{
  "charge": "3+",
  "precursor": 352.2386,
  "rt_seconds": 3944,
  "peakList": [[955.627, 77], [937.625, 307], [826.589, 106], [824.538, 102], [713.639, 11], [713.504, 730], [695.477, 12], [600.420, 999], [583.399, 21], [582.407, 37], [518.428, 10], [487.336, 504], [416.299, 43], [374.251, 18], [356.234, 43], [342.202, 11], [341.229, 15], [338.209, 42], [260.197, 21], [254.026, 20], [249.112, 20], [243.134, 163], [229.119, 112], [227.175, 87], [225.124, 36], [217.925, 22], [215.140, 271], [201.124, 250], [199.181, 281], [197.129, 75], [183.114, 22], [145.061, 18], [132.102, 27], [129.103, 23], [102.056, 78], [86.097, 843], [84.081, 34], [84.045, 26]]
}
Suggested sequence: VELLLARKI
Conf.: high
Not ruled out: none in contention
Modifications: none; Explained intensity: 91%; Bond coverage: 8 of 8; Protein match: Receptor-interacting serine/threonine-protein kinase 4 (RIPK4, P57078); Measured neutral mass: 1053.694 Da; Stretches of unproven order: none
Peaks accounted for: y_1 132.102, y_2 260.197, y_3 416.299, y_4 487.336, y_5 600.420, y_6 713.504, y_7 826.589, y_8 955.627, b_2 229.119, b_3 342.202, y_5-NH3 583.399, y_8-H2O 937.625, a_2 201.124, internal-LL-CO 199.181, internal-EL-CO 215.140, internal-EL-H2O 225.124, internal-LL 227.175, internal-EL 243.134, internal-LAR 341.229, immonium E-H2O 84.045, immonium K-NH3 84.081, immonium L/I 86.097, immonium E 102.056

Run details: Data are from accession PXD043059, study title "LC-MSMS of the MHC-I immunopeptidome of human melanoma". organism=Homo sapiens. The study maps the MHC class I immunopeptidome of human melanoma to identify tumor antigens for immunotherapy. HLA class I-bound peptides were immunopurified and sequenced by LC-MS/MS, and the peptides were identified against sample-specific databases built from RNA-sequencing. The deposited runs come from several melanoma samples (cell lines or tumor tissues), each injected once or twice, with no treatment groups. Sample conditions: extract: MHC class I immunoprecipitated peptides. Protease treatment was omitted before the peptides were measured. Instrument for these spectra: orbitrap.